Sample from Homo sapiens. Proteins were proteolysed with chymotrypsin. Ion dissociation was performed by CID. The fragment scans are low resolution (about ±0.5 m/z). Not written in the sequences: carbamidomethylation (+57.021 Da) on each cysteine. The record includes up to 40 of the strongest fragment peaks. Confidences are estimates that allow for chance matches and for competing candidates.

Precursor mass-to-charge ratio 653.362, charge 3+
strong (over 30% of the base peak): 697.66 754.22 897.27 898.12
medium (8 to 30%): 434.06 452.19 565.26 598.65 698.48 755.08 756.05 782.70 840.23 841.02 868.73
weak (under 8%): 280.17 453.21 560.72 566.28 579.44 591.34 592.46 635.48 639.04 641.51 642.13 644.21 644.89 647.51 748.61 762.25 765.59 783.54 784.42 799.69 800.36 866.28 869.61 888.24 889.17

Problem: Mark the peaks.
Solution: 280.17 = y3 +GGF, 452.19 = y5 +GD, 565.26 = y6 +I, 591.34 = b11(2+), 697.66 = b13(2+) +IV, 754.22 = b14(2+) +I, 782.70 = b15(2+) +G, 840.23 = b16(2+) +D, 868.73 = b17(2+) +G, 897.27 = b18(2+) +G, 598.65 = b18(3+), 434.06 = y5-H2O, 453.21 = y5 iso1, 566.28 = y6 iso1

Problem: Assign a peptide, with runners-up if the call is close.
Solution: KGILERLNAGEIVIGDGGF
Assignment confidence: 0.99

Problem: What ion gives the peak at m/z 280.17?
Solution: m/z 280.17 is labelled y3, which refers to the last 3 residues (GGF), charge 1+.

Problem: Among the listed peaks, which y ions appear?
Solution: y3, y5 and y6.

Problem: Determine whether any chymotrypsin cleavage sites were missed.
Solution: 2; cleavage was missed after L4 and L7.

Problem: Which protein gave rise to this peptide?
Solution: Betaine--homocysteine S-methyltransferase 1 (BHMT, Q93088), residues 11 to 29.